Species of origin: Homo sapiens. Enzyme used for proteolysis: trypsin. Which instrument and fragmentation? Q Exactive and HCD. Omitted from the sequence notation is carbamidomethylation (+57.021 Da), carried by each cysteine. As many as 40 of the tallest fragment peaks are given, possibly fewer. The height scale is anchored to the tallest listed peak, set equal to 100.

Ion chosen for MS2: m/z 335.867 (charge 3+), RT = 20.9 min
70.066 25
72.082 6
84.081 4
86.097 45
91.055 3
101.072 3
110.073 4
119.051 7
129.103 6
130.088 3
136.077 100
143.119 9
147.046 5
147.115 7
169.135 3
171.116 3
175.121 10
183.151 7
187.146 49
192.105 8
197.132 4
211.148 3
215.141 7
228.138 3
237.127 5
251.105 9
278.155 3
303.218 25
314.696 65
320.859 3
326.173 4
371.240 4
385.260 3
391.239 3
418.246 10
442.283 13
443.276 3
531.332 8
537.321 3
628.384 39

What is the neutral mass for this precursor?
From (m/z − 1.00728) × 3 we get 1004.579 Da.

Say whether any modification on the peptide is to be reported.
Nope.

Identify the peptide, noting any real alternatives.
YTIPLDKR
Probability: 0.99

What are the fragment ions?
immonium P 70.066; immonium K-NH3 84.081; immonium L/I 86.097; immonium Y 136.077; y1+ 175.121; internal-IP-CO 183.151; internal-TI-CO 187.146; internal-TI-H2O 197.132; internal-IP 211.148; internal-TI 215.141; a2+ 237.127; y2+ 303.218; y5++ 314.696; internal-PLD 326.173; y6++ 371.240; y3+ 418.246; y4+ 531.332; y5+ 628.384

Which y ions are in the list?
y1, y2, y3, y4, y5 and y6.

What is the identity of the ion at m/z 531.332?
Peak at m/z 531.332, assigned y4+: the last 4 residues (LDKR), charge 1+.

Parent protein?
SNW domain-containing protein 1 (SNW1, Q13573), residues 260 to 267.

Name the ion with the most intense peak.
m/z 136.077: immonium Y, the immonium ion of tyrosine.